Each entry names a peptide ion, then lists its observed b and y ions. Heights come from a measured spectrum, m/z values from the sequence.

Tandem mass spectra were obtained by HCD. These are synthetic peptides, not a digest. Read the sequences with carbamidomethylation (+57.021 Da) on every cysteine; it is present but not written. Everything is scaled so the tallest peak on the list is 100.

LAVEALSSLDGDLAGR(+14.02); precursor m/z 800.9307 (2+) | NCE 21
185.128  5 "b2"
189.135  3 "y1"
246.156  14 "y2"
284.197  5 "b3"
317.193  8 "y3"
413.239  14 "b4"
430.277  6 "y4"
484.277  31 "b5"
545.304  9 "y5"
597.361  49 "b6"
602.326  7 "y6"
659.336  11 "y13^2+"
684.393  24 "b7"
708.870  17 "y14^2+"
717.353  100 "y7"
744.389  2 "y15^2+"
771.425  16 "b8"
830.437  45 "y8"
884.509  18 "b9"
917.469  51 "y9"
999.536  3 "b10"
1004.501  86 "y10"
1056.557  4 "b11"
1117.585  29 "y11"
1171.584  4 "b12"
1188.622  15 "y12"
1284.668  3 "b13"
1317.664  7 "y13"
1355.705  5 "b14"

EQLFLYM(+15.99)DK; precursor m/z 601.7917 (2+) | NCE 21
147.113  5 "y1"
258.108  36 "b2"
262.140  4 "y2"
371.193  13 "b3"
409.175  19 "y3"
416.699  7 "y6^2+"
473.241  17 "y7^2+"
518.261  4 "b4"
537.270  4 "y8^2+"
572.238  95 "y4"
631.345  3 "b5"
685.323  100 "y5"
832.391  80 "y6"
945.475  59 "y7"

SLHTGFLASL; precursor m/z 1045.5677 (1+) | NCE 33
338.182  100 "b3"
439.230  42 "b4"
496.251  38 "b5"
643.320  78 "b6"
756.404  40 "b7"
827.441  43 "b8"
845.452  26 "y8"
914.473  12 "b9"